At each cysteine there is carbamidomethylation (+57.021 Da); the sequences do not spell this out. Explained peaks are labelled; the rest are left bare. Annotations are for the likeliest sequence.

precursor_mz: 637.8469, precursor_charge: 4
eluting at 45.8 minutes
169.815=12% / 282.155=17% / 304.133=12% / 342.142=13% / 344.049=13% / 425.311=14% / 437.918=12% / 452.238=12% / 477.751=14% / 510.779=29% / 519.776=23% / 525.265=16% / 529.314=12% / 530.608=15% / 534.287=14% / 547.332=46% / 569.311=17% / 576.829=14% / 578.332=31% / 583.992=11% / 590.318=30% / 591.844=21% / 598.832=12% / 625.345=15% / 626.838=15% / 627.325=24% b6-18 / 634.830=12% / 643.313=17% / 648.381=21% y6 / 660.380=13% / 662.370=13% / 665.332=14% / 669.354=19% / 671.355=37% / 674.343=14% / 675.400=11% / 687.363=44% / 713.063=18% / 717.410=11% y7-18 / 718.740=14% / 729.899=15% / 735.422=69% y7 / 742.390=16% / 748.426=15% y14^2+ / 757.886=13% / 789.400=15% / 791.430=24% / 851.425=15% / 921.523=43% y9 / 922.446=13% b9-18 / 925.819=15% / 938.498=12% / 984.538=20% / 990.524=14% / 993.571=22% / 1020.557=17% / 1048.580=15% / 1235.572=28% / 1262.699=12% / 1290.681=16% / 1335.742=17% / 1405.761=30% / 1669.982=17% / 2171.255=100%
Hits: {"EFTPAVHASLDKFLASVSTVLTSK": "60%"}

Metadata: The sample was obtained from Homo sapiens. Protein cleavage by trypsin. The spectra were recorded on maXis.